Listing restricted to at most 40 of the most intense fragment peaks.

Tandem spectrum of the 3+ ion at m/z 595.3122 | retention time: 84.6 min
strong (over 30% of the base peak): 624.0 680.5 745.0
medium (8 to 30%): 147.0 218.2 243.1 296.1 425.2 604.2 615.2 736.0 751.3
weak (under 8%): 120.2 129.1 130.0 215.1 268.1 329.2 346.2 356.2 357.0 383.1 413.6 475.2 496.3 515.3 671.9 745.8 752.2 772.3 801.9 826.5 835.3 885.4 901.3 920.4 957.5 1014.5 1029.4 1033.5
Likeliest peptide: [-17.0265]-QALELPRELFEEQAK (99%)
Elemental formula: C80H126N20O26 | Theoretical neutral mass: 1782.9152 Da | Mass error: -0.2 ppm | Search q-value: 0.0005
Peak annotations: {"y1": 147.0, "y2": 218.2, "y3": 346.2, "y4": 475.2, "y5": 604.2, "y6": 751.3, "y10 2+": 624.0, "y11 2+": 680.5, "y12 2+": 745.0, "b3": 296.1, "b4": 425.2, "b8": 920.4, "b9": 1033.5, "y1-H2O": 129.1, "y3-NH3": 329.2, "y12-H2O 2+": 736.0, "a3": 268.1, "y10-NH3 2+ or y10-H2O 2+": 615.2, "imm F": 120.2, "y6 isotope": 752.2}

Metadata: The digestion used trypsin. Fragment spectra were generated by HCD and measured on Orbitrap Fusion. MS2 resolution: low (0.5 m/z tolerance).